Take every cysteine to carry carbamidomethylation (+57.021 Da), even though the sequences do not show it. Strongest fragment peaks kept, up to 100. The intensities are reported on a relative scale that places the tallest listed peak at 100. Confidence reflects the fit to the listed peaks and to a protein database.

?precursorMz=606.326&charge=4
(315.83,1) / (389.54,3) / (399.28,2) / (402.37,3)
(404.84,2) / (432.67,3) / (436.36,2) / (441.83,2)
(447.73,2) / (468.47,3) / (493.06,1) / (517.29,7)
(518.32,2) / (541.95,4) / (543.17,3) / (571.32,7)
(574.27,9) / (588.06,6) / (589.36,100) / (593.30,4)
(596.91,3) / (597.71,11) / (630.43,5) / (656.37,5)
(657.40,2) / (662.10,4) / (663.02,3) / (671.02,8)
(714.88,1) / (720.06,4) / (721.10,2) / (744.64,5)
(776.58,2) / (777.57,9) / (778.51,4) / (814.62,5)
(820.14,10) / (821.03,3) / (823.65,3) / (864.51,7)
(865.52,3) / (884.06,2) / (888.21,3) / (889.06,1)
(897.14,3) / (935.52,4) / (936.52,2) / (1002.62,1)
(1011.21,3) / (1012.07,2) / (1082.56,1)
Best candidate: M[Oxidation]QKLLHQQTDKASLPERPSAK
Est. probability: 90%
Mods: oxidation on M1
Formula: C103H176N32O33S
Intensity explained: 13%
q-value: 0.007
Observed mass: 2421.275 Da
Order not shown by the fragments: M1-L4, H6-A12, S13-L14, P15-R17, P18-K21
Marked peaks:
y4	402.37
b4	517.29
b4 isotope	518.32
b5	630.43
b12 2+	720.06
b14 2+	820.14
y16 2+	897.14
b17 2+	1011.21

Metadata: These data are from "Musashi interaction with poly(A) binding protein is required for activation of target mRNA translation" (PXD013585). The sample was sourced from Xenopus laevis. Recorded for this sample: material: oocytes; extract: glutathione pull-down, in-gel tryptic digest. Protease: trypsin. Instrument of acquisition: LTQ Orbitrap Velos. Low-resolution MS/MS; allow 0.5 m/z on fragment masses.